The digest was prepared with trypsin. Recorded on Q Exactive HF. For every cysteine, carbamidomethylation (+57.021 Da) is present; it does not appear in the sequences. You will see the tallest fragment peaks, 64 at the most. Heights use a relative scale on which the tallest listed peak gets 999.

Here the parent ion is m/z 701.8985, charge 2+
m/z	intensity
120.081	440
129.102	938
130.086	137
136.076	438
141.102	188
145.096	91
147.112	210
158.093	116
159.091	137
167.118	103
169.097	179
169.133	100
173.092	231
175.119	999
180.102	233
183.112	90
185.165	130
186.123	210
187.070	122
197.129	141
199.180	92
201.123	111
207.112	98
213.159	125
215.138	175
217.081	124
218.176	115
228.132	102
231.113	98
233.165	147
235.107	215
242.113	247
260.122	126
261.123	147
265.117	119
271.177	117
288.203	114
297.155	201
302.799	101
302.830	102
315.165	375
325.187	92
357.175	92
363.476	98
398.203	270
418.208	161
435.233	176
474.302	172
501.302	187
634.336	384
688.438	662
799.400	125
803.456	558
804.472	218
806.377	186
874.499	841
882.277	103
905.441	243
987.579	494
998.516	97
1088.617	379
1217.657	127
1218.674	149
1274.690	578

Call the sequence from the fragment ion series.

The precursor, m/z 701.8985 with charge state 2+, has neutral mass 1401.782 Da.

y-ion series, C-terminus onward, starting at 19.018 (water plus a proton):
y1 175.119: +156.101 = R
y2 288.203: +113.084 = L/I
y 474.302: +186.099 = possibly W, or S + V (order not shown)
y 688.438: +214.136 = possibly L/I + T (order not shown)
y 803.456: +115.018 = D
y 874.499: +71.043 = A
y 987.579: +113.080 = L/I
y 1088.617: +101.038 = T
y 1217.657: +129.040 = E
y 1274.690: +57.033 = G
Difference between MH+ and the last y ion: 128.10 = K

Starting from a proton (1.007), the b series reads from the N-terminus:
b2 186.123: +185.116 = possibly G + K (order not shown)
b3 315.165: +129.042 = E

Together the steps give KGETLAD<gap 214.136><gap 186.099>LR, with each open stretch written as its mass. L stands for leucine or isoleucine, which have the same mass.

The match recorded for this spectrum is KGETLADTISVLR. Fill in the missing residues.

214.136: TI, 214.132 by calculation
186.099: SV, 186.100 by calculation
The peptide's calculated mass is 1401.783 Da.

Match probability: 0.99
Peak assignments:
mz,ion
175.119,y1
874.499,y8
688.438,y6
1274.690,y12
803.456,y7
987.579,y9
1088.617,y10
315.165,b3
398.203,b4-H2O
186.123,b2
297.155,b3-H2O
169.097,b2-NH3
215.138,int. TL
474.302,y4
197.129,int. TL-H2O
185.165,int. VL-CO
1217.657,y11
213.159,int. VL
217.081,int. DT
187.070,int. GE
271.177,y2-NH3
158.093,y1-NH3
288.203,y2
201.123,int. IS
998.516,b10-H2O
183.112,int. IS-H2O